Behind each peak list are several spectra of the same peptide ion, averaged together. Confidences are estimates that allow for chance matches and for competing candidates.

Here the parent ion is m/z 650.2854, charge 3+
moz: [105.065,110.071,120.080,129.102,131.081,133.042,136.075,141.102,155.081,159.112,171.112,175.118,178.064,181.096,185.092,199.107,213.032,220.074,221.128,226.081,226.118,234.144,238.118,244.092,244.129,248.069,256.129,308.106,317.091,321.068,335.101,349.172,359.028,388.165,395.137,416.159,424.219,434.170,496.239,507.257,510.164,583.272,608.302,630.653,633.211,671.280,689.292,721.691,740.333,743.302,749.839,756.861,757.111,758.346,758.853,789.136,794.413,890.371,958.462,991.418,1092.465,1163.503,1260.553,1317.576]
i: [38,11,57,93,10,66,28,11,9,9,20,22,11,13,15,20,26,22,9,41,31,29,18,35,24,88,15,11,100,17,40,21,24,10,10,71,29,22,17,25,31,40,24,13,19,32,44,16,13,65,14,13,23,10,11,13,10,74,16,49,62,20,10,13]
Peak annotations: 234.144: y2 +KS, 349.172: y3 +D, 496.239: y4 +F, 583.272: y5 +S, 743.302: y6 +C[Carbamidomethyl], 890.371: y7 +F, 991.418: y8 +T, 1092.465: y9 +T, 1163.503: y10 +A, 1260.553: y11 +P, 1317.576: y12 +G, 758.346: y14 2+ +PT, 248.069: b2 +SC[Carbamidomethyl], 335.101: b3 +S, 434.170: b4 +V, 689.292: b7 +PTG, 317.091: b3-H2O, 416.159: b4-H2O, 671.280: b7-H2O, 220.074: a2, 155.081: GP internal, 171.112: PT-CO internal, 181.096: PT-H2O internal, 199.107: PT internal, 226.118: GPA internal, 238.118: PTG-H2O internal, 244.129: DK internal, 256.129: PTG internal, 308.106: FC[Carbamidomethyl] internal, 395.137: FC[Carbamidomethyl]S internal, 424.219: PTGPA internal, 510.164: C[Carbamidomethyl]SFD internal, 120.080: F immonium, 133.042: C(cam) immonium, 758.853: y14 2+ isotope
Match: SC[Carbamidomethyl]SVPTGPATTFC[Carbamidomethyl]SFDKS
How sure: very high, 99%
Molecular formula: C82H125N21O30S2; Intensity explained: 66%; Organism: Homo sapiens; Residues the ladder does not order: S1-C2, P5-T6, K17-S18

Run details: Species of origin: Homo sapiens. Fragmentation used: HCD.